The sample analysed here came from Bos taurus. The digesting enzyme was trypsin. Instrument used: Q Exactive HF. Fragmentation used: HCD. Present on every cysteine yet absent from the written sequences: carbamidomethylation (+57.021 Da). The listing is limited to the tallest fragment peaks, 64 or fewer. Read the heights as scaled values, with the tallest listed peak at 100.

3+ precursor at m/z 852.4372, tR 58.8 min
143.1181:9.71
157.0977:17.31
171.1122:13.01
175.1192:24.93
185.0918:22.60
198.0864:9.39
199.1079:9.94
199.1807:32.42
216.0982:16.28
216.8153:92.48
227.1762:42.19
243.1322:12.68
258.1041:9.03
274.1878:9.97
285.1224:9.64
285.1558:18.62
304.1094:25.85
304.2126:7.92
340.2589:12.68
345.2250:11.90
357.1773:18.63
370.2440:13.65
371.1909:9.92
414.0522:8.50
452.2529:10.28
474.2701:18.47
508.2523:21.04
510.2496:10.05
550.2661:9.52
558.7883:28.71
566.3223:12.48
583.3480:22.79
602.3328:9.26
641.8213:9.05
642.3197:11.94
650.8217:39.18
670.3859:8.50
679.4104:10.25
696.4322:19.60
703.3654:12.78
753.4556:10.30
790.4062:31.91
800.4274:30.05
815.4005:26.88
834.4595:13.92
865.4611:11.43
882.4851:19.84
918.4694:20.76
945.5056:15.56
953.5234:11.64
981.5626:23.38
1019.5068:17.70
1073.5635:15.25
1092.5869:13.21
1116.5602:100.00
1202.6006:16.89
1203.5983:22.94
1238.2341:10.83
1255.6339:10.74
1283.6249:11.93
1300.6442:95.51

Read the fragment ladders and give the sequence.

The 3+ precursor at m/z 852.4372 corresponds to a neutral mass of 2554.290 Da.

With water plus a proton (19.018) as the starting point, the y ladder from the C-terminus reads:
y1 175.1192: +156.1014 = R
y2 274.1878: +99.0686 = V
y3 345.2250: +71.0372 = A
y4 474.2701: +129.0451 = E
y5 602.3328: +128.0627 = Q
y6 703.3654: +101.0326 = T
y7 790.4062: +87.0408 = S
y8 918.4694: +128.0632 = Q
y9 1019.5068: +101.0374 = T
y10 1116.5602: +97.0534 = P
y11 1203.5983: +87.0381 = S
y12 1300.6442: +97.0459 = P
What is left from the last y ion to MH+: 1254.65 = a gap (residues unknown)

The b series is read from the N-terminus and starts from a proton (1.007):
b2 227.1762: +226.1689 = maybe L/I + L/I
b3 340.2589: +113.0827 = L/I
b5 583.3480: +243.0891 = a gap that could be D + Q, or E + N, or G + W
b6 696.4322: +113.0842 = L/I
b7 753.4556: +57.0234 = G
b8 882.4851: +129.0295 = E
b9 953.5234: +71.0383 = A
b 1255.6339: +302.1105 = a gap (residues unknown)

From these steps alone: [226.1689]L[243.0891]LGEA[302.1105]PSPTQSTQEAVR. Leu and Ile weigh the same, so both are written L.

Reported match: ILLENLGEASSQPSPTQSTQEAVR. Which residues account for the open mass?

- IL: calculated 226.168, observed 226.1689
- EN: calculated 243.086, observed 243.0891
- SSQ: calculated 302.123, observed 302.1105
Whole peptide: calculated 2554.287 Da, measured 2554.290.

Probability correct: 99%
Peak identities: 143.1181: internal-LG-CO; 157.0977: internal-PS-CO; 171.1122: internal-LG; 175.1192: y_1; 185.0918: internal-PS; 198.0864: internal-SQ-H2O; 199.1079: internal-PT; 199.1807: a_2; 216.0982: internal-SQ; 227.1762: b_2; 243.1322: internal-LE; 274.1878: y_2; 285.1558: internal-NLG; 340.2589: b_3; 345.2250: y_3; 357.1773: internal-LEN; 371.1909: internal-LGEA; 474.2701: y_4; 510.2496: y_9^2+; 550.2661: y_10-NH3^2+; 558.7883: y_10^2+; 566.3223: b_5-NH3; 583.3480: b_5; 602.3328: y_5; 641.8213: y_12-H2O^2+; 642.3197: y_12-NH3^2+; 650.8217: y_12^2+; 679.4104: b_6-NH3; 696.4322: b_6; 703.3654: y_6; 753.4556: b_7; 790.4062: y_7; 865.4611: b_8-NH3; 882.4851: b_8; 918.4694: y_8; 953.5234: b_9; 1019.5068: y_9; 1116.5602: y_10; 1203.5983: y_11; 1255.6339: b_12; 1283.6249: y_12-NH3; 1300.6442: y_12